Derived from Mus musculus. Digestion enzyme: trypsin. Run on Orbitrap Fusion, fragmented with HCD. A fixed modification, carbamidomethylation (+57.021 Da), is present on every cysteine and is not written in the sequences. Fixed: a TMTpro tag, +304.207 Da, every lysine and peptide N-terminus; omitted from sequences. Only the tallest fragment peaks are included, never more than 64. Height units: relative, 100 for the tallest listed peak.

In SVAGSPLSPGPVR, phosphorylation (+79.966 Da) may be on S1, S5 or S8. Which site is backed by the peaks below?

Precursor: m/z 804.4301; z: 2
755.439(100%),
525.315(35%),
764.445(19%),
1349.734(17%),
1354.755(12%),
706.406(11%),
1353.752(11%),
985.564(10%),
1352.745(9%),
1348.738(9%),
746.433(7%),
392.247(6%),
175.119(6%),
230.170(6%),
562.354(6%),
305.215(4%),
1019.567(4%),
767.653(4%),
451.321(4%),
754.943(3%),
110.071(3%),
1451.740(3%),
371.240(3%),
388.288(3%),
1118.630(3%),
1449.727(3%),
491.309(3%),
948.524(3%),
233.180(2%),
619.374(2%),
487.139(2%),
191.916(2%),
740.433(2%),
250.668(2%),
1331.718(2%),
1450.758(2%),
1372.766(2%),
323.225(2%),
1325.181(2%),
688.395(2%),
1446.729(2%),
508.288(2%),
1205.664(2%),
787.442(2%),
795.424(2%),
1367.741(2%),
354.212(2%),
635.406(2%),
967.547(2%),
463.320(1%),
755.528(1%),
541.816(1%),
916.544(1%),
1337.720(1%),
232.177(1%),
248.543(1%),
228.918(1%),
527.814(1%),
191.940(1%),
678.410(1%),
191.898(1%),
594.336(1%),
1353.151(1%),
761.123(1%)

The evidence from b5 at 706.406 and b7 at 916.544 fits S8 and not S5. The ions b1 at 392.247, b3 at 562.354 and b5 at 706.406 fit S8 and not S1. The peptide is SVAGSPLS[Phospho]PGPVR; the site is S8.

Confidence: 99%
Peak annotations: 175.12 y1 | 371.24 y3 | 525.32 y5 | 392.25 b1 | 562.35 b3 | 619.37 b4 | 706.41 b5 | 916.54 b7 | 354.21 y3-NH3 | 508.29 y5-NH3 | 594.34 y6-H3PO4 | 948.52 y10-H3PO4 | 1019.57 y11-H3PO4 | 1118.63 y12-H3PO4 | 688.40 b5-H2O | 985.56 b8-H3PO4 | 463.32 a2 | 678.41 a5 | 755.44 precursor-H3PO4²⁺ | 795.42 precursor-H2O²⁺ | 305.22 tag ion